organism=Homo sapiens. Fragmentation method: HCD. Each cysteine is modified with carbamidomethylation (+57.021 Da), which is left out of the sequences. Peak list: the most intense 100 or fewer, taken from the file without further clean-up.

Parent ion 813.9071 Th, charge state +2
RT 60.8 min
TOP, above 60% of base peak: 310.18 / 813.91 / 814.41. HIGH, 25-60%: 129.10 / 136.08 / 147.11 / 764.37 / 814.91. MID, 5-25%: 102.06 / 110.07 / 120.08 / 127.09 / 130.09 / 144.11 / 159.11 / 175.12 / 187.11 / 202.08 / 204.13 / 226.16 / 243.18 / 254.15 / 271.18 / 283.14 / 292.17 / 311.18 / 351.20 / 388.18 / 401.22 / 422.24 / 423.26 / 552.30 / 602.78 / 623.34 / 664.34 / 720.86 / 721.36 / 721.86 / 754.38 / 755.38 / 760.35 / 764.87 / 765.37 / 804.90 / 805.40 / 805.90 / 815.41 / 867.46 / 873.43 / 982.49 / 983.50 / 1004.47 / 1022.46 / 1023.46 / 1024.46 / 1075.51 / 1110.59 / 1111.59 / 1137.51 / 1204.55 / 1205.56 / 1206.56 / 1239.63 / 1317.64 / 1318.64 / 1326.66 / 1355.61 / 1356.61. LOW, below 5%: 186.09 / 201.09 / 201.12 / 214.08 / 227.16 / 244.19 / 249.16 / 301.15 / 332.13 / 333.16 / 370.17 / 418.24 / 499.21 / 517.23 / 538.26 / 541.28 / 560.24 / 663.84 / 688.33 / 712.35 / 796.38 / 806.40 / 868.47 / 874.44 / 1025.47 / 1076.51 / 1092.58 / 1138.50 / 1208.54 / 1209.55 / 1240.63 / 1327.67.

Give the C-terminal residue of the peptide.
That is lysine (K).

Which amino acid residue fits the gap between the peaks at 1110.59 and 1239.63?
Gap 129.04: glutamate (E), residue mass 129.04.

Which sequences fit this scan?
VSNSEKDIMAEIYK
Confidence: 0.99

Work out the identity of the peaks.
102.06 [imm E], 129.10 [y1-H2O], 130.09 [y1-NH3], 136.08 [imm Y], 147.11 [y1], 159.11 [a2], 187.11 [b2], 201.09 [internal-AE], 202.08 [internal-SN], 283.14 [b3-H2O], 292.17 [y2-H2O], 301.15 [b3], 310.18 [y2], 311.18 [y2 M+1], 332.13 [internal-MAE], 370.17 [b4-H2O], 388.18 [b4], 423.26 [y3], 499.21 [b5-H2O], 517.23 [b5], 538.26 [b10²⁺], 552.30 [y4], 602.78 [b11²⁺], 623.34 [y5], 663.84 [y11²⁺], 664.34 [y11²⁺ M+1], 712.35 [y12-NH3²⁺], 720.86 [y12²⁺], 721.36 [y12²⁺ M+1], 721.86 [y12²⁺ M+2], 754.38 [y6], 755.38 [y6 M+1], 760.35 [b7], 764.37 [y13²⁺], 764.87 [y13²⁺ M+1], 765.37 [y13²⁺ M+2], 804.90 [p-H2O²⁺], 805.40 [p-NH3²⁺], 805.90 [p-NH3²⁺ M+1], 813.91 [p²⁺], 814.41 [p²⁺ M+1], 814.91 [p²⁺ M+2], 815.41 [p²⁺ M+3], 867.46 [y7], 868.47 [y7 M+1], 873.43 [b8], 874.44 [b8 M+1], 982.49 [y8], 983.50 [y8 M+1], 1004.47 [b9], 1075.51 [b10], 1076.51 [b10 M+1], 1092.58 [y9-H2O], 1110.59 [y9], 1111.59 [y9 M+1], 1204.55 [b11], 1205.56 [b11 M+1], 1206.56 [b11 M+2], 1239.63 [y10], 1240.63 [y10 M+1], 1317.64 [b12], 1318.64 [b12 M+1], 1326.66 [y11], 1327.67 [y11 M+1]

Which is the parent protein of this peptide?
Cathepsin B (CTSB, P07858), residues 232 to 245.